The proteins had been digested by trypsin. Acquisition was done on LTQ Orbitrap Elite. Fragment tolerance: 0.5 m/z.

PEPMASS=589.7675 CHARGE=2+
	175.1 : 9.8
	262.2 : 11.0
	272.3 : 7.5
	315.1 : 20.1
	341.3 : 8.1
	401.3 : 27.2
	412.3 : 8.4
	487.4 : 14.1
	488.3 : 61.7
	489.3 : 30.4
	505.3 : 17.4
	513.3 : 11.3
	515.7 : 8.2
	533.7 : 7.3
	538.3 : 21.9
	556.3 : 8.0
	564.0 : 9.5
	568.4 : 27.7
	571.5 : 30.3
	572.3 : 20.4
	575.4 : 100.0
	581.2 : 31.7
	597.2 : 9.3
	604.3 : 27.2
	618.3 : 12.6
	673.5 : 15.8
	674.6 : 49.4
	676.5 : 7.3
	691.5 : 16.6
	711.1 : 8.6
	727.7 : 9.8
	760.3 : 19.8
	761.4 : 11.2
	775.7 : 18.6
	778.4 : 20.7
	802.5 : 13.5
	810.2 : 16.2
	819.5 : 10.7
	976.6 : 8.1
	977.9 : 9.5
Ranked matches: {"SDSSQVSSPER": "99%"}
Mods: none
Formula: C45H75N15O22
Calculated mass: 1177.5211 Da
Source protein: Caprin family member 2 (Caprin2, A0ABK0M449)
Protein's organism: Rattus norvegicus
Precursor neutral mass: 1177.520 Da
Cleavage: one end was not made by the enzyme
Residues whose order the peaks leave open: S1-D2, P9-R11
Assigned peaks: y3 = 401.3; y4 = 488.3; y5 = 575.4; y6 = 674.6; y7 = 802.5; y9 = 976.6; b5 = 505.3; b6 = 604.3; b8 = 778.4; b3-H2O = 272.3; b7-H2O = 673.5; b8-H2O = 760.3; a3 = 262.2; a2 or y1 = 175.1; precursor-H2O++ = 581.2